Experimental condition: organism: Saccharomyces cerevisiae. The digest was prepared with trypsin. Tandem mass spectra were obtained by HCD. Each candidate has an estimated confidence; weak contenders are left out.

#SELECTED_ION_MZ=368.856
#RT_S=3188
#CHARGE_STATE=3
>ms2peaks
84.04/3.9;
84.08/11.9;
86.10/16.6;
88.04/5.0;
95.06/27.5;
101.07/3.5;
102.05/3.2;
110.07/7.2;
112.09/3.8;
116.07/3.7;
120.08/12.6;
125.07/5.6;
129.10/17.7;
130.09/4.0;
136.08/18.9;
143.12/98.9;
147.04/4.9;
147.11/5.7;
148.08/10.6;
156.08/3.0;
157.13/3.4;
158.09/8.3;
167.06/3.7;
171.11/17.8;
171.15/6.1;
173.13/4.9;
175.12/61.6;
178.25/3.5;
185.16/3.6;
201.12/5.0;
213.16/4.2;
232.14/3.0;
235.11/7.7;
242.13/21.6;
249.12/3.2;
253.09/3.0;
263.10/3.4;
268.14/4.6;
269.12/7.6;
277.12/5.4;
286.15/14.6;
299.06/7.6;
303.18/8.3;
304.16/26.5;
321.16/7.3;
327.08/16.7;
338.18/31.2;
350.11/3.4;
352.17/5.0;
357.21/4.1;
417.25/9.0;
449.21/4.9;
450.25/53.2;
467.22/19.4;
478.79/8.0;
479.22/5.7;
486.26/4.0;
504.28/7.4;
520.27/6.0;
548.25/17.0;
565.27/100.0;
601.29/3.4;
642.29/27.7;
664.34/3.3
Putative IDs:
1. KIDEDSLER (0.99)
Mods: none; Theoretical neutral mass: 1103.5459 Da; Explained intensity: 22%; Bonds covered: 6 of 8; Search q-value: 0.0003; Observed mass: 1103.546 Da; Order not fixed by the main ion series: K1-D3
What each peak is: 84.04 = E-H2O immonium, 84.08 = K-NH3 immonium, 86.10 = L/I immonium, 88.04 = D immonium, 102.05 = E immonium, 112.09 = R-NH3 immonium, 158.09 = y1-NH3, 175.12 = y1, 286.15 = y2-H2O, 304.16 = y2, 357.21 = b3, 417.25 = y3, 486.26 = b4, 504.28 = y4, 601.29 = b5